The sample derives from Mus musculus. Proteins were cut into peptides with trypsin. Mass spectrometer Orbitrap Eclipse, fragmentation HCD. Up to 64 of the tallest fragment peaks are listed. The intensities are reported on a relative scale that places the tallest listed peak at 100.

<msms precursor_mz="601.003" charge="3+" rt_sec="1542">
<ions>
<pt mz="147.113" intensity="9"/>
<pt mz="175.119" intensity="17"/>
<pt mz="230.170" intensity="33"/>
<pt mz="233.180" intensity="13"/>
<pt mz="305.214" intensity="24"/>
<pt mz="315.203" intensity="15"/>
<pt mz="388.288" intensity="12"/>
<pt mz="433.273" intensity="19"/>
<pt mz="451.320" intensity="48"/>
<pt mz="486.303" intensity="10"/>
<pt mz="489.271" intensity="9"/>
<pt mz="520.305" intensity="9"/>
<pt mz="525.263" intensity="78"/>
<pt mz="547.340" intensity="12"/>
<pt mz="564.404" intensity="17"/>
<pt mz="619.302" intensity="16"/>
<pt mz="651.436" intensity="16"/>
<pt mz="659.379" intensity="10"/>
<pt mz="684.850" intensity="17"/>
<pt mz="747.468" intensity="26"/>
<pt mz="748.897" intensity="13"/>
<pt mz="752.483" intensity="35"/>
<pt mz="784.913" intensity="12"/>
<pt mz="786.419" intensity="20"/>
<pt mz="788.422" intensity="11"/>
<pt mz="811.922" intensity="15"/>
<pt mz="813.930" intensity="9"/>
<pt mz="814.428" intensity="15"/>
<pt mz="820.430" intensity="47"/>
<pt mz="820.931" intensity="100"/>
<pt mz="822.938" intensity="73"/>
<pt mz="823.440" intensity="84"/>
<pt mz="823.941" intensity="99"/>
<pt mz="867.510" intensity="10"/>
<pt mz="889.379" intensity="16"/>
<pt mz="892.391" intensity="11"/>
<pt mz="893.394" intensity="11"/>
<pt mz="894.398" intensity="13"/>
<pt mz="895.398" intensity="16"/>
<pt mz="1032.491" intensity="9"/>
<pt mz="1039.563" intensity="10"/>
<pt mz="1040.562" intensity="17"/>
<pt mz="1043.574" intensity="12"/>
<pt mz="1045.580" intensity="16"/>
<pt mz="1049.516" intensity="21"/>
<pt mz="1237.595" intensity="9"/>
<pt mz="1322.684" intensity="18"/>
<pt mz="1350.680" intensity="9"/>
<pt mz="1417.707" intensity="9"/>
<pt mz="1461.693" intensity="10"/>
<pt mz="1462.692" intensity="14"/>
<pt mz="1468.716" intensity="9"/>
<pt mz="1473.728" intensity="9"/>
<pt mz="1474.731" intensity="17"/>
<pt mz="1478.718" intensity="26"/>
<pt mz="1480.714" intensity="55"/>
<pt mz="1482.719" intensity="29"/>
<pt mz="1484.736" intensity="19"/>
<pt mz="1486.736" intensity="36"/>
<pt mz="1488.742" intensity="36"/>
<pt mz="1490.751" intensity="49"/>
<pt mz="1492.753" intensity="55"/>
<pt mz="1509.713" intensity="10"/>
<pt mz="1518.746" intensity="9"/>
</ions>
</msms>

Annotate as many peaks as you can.
y1: 451.320
y2: 564.404
y3: 651.436
y4: 752.483
y5: 867.510
b1: 433.273
b2: 520.305
b6: 1049.516
b6 2+: 525.263
b8: 1237.595
b8 2+: 619.302
b9: 1350.680
b3-NH3: 659.379
b4-NH3: 788.422
b6-NH3: 1032.491
a9: 1322.684
cleaved tag: 305.214

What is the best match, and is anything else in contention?
[TMTpro]-QSREEDTSLK[TMTpro]
Estimated probability: 0.99

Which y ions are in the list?
y1, y2, y3, y4 and y5.